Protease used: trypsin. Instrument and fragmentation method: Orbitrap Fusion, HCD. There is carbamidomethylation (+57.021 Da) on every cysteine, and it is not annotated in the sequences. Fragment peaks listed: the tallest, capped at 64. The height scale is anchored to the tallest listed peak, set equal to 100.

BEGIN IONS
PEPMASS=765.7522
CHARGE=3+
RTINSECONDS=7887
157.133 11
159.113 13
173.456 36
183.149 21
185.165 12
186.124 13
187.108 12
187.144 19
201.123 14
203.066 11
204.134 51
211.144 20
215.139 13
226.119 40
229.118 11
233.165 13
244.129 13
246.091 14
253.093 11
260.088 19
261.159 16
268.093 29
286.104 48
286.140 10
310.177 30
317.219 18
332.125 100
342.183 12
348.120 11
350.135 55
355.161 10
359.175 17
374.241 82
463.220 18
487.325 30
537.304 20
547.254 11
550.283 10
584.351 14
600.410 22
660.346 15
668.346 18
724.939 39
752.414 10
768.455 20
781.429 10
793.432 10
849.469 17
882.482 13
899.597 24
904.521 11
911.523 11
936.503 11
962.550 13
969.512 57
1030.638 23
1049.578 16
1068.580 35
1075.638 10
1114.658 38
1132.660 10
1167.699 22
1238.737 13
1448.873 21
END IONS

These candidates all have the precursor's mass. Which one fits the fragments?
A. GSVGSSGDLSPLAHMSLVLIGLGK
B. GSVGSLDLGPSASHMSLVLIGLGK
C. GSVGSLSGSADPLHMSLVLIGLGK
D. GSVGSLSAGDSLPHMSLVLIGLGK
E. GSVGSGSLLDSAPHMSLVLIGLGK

(A)

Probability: 0.99
Assignments: 159.11 (y3++), 186.12 (y2-H2O), 187.11 (y2-NH3), 204.13 (y2), 226.12 (b3-H2O), 244.13 (b3), 260.09 (internal SGD), 286.14 (internal GDL), 317.22 (y3), 374.24 (y4), 487.33 (y5), 550.28 (internal PLAHM), 584.35 (y11++), 600.41 (y6), 724.94 (y14++), 768.46 (y15++), 899.60 (y9), 1030.64 (y10), 1167.70 (y11), 1238.74 (y12), 1448.87 (y14)